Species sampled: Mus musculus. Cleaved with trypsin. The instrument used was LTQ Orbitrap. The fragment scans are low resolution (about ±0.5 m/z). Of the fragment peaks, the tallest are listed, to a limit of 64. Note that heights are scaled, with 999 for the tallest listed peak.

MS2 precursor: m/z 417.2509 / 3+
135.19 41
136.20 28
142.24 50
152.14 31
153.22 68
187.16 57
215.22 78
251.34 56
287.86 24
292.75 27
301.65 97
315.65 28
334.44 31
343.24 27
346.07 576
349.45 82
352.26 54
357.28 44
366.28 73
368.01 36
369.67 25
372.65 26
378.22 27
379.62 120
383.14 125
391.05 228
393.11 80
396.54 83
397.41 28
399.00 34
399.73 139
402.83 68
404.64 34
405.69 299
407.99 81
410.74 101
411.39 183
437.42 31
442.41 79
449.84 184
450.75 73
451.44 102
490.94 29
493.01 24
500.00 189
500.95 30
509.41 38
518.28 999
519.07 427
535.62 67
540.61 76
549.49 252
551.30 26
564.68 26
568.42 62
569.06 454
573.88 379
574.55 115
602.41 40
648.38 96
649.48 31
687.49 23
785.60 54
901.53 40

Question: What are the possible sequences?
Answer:
- LTHLHEGLPVK[+6.0201] [99%]

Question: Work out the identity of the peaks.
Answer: [(153.22, "y1"), (349.45, "y3"), (648.38, "y6"), (785.60, "y7"), (393.11, "y7^2"), (449.84, "y8^2"), (518.28, "y9^2"), (346.07, "y9^3"), (569.06, "y10^2"), (379.62, "y10^3"), (215.22, "b2"), (352.26, "b3"), (602.41, "b5"), (301.65, "b5^2"), (366.28, "b6^2"), (901.53, "b8"), (451.44, "b8^2"), (500.00, "b9^2"), (549.49, "b10^2"), (187.16, "a2"), (411.39, "parent-H2O^3"), (649.48, "y6 M+1")]